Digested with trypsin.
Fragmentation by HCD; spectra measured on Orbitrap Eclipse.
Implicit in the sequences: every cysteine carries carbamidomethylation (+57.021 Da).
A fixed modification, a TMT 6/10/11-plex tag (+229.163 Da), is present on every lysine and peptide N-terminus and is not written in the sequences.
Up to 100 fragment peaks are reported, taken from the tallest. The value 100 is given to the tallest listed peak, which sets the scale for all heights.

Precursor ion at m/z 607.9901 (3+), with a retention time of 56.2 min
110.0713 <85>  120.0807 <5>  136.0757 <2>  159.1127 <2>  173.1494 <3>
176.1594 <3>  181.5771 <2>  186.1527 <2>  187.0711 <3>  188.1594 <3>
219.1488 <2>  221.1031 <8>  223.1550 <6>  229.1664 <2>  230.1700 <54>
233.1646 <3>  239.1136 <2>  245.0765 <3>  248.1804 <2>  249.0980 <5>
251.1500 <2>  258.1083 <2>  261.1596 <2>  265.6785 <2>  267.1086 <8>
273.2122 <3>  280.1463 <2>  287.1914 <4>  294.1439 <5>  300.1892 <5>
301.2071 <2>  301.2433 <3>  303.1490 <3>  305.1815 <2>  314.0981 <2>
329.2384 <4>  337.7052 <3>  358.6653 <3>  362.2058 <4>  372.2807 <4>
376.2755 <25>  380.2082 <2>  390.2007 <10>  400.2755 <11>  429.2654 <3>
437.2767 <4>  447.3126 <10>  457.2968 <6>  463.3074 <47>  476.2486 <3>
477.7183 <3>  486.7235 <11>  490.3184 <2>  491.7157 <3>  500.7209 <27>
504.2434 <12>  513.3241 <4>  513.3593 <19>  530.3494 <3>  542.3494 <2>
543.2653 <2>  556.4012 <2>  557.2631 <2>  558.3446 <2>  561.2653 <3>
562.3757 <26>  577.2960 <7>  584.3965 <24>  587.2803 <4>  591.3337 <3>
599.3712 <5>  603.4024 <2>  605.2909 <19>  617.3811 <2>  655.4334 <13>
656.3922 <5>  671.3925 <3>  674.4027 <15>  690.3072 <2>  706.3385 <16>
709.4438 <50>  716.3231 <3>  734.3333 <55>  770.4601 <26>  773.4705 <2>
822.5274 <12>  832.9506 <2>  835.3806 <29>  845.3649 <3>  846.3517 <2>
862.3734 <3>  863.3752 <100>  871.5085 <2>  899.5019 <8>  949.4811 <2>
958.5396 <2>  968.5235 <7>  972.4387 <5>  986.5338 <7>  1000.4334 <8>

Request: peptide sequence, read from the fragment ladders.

Neutral precursor mass: 1820.948 Da, from m/z 607.9901 at charge 3+.

From the C-terminus, the y series, with water plus one proton (19.018) as its origin:
y1 376.2755: +357.2577 = K(+229.16)
y2 463.3074: +87.0319 = S
y3 562.3757: +99.0683 = V
y4 709.4438: +147.0681 = F
y5 822.5274: +113.0836 = L/I
Whole peptide (MH+) minus the last y ion: 999.43 = an unresolved gap

From a start of one proton (1.007), the b ions read from the N-terminal end:
b1 390.2007: +389.1934 = C(+57.02) with the terminal +229.16
b2 504.2434: +114.0427 = N
b3 605.2909: +101.0475 = T
b4 734.3333: +129.0424 = E
b5 863.3752: +129.0419 = E
b6 1000.4334: +137.0582 = H

The match is CNTEEHIFVSK (calculated mass 1820.950 Da). These steps cannot tell L from I.

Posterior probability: 99%
Peaks accounted for:
863.3752  b5
110.0713  immonium H
734.3333  b4
230.1700  intact tag
709.4438  y4
463.3074  y2
835.3806  a5
500.7209  b6++
562.3757  y3
376.2755  y1
605.2909  b3
706.3385  a4
504.2434  b2
822.5274  y5
390.2007  b1
267.1086  int(EH)
1000.4334  b6
577.2960  a3
223.1550  y2-H2O++
249.0980  int(EH-H2O)
972.4387  a6
120.0807  immonium F
587.2803  b3-H2O
362.2058  a1
491.7157  b6-H2O++
716.3231  b4-H2O
845.3649  b5-H2O
476.2486  a2
233.1646  int(IF-CO)
251.1500  int(HI)
239.1136  int(EH-CO)
846.3517  b5-NH3
557.2631  b7++
261.1596  int(IF)